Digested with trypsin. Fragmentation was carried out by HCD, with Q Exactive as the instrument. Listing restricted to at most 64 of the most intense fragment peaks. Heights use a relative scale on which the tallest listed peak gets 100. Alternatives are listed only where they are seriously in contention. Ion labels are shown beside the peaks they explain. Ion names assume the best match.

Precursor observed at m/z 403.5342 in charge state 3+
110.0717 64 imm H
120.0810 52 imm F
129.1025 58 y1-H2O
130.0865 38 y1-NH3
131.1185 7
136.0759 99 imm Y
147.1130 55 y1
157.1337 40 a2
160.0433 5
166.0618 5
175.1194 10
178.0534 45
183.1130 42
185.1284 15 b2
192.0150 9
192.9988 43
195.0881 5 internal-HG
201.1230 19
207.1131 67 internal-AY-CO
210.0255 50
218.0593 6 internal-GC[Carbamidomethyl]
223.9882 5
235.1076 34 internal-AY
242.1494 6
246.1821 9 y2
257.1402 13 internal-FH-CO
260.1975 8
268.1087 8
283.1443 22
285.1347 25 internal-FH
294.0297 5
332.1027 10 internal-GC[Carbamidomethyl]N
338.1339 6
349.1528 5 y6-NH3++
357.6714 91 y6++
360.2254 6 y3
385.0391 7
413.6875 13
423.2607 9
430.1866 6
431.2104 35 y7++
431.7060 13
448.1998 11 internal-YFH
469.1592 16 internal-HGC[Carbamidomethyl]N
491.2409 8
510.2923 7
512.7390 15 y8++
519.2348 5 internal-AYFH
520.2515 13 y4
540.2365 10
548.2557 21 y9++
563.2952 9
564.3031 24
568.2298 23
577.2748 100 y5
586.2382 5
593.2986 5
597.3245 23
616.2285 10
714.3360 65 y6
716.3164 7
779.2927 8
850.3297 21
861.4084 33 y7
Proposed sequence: IAYFHGC[Carbamidomethyl]NVK
Reliability: 99%
Modified residues: carbamidomethylation on C7
Monoisotopic mass: 1207.5808 Da
Error: -0.0 ppm
Matched intensity: 67%
Observed mass: 1207.581 Da
Order not fixed by the main ion series: none